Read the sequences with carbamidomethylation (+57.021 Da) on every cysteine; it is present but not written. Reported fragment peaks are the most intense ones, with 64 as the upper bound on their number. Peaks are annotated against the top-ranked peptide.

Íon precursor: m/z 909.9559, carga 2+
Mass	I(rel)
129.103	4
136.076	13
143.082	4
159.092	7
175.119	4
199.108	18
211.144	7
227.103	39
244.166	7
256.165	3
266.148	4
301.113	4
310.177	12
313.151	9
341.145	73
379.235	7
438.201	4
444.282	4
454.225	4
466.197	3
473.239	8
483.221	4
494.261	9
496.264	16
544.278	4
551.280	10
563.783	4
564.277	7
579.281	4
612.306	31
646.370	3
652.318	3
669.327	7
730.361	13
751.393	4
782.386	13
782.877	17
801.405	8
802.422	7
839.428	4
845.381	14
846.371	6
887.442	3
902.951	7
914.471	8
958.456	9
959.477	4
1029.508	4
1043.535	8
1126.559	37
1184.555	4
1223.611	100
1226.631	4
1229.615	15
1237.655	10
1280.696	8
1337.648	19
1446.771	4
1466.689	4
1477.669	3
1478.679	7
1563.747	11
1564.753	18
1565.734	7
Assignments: 310.177: y2+ +YK | 473.239: y3+ +Y | 544.278: y4+ +A | 730.361: y5+ +W | 845.381: y6+ +D | 958.456: y7+ +I | 1029.508: y8+ +A | 1126.559: y9+ +P | 563.783: y9++ | 1223.611: y10+ +P | 612.306: y10++ | 1337.648: y11+ +N | 669.327: y11++ | 1466.689: y12+ +E | 1563.747: y13+ +P | 782.386: y13++ | 143.082: b2+ +AA | 256.165: b3+ +L | 129.103: y1-H2O+ | 579.281: b6-NH3+ | 199.108: int. PE-CO | 211.144: int. LP | 227.103: int. PE | 266.148: int. PPA | 341.145: int. PEN | 379.235: int. PPAI | 438.201: int. PENP | 494.261: int. PPAID | 136.076: imm(Y) | 159.092: imm(W) | 1564.753: y13+ isotope
Leading candidate: AALPENPPAIDWAYYK
Probability: 99%
Modifications: none
Molecular formula: C87H123N19O24
Calculated monoisotopic mass: 1817.8988 Da
Precursor mass error: -0.9 ppm
Intensity explained: 70%
Backbone bonds with an ion: 13 of 15
Source protein: ATP synthase peripheral stalk subunit d, mitochondrial (ATP5PD, O75947)
Position in protein: 43-58
Measured neutral mass: 1817.897 Da
Order taken from the database: Y15-K16

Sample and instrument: The material is from Homo sapiens. Experimental condition: run type: fraction series; strain: Hep3B; material: cells; health: hepatocellular carcinoma; method: Q Exactive, data-dependent LC-MS/MS; fraction: fraction 7. Precursors were fragmented using HCD.